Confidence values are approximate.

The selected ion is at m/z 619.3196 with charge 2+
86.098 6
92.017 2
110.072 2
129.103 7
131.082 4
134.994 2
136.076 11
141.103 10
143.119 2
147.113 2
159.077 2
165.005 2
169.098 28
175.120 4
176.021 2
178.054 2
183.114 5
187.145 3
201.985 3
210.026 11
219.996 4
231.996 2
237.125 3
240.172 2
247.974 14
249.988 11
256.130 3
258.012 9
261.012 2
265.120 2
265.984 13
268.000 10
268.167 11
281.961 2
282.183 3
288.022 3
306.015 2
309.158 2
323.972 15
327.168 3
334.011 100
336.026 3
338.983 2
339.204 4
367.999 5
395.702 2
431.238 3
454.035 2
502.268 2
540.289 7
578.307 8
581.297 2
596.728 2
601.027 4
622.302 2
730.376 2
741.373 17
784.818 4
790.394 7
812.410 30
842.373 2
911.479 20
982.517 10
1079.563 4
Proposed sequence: SAPAVAYFNAAR
Match confidence: 0.99
PTMs: none | Theoretical neutral mass: 1236.6251 Da | Explained intensity: 31% | Bonds covered: 8 of 11 | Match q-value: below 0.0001
Assignments:
175.120	y(1)
431.238	y(4)
578.307	y(5)
741.373	y(6)
812.410	y(7)
911.479	y(8)
982.517	y(9)
1079.563	y(10)
540.289	y(10)^2+
159.077	b(2)
256.130	b(3)
327.168	b(4)
309.158	b(4)-H2O
131.082	a(2)
268.167	int(PAV)
339.204	int(APAV)
502.268	int(PAVAY)
136.076	immonium Y

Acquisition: The peptides come from proteins digested with trypsin. The instrument used was Q Exactive.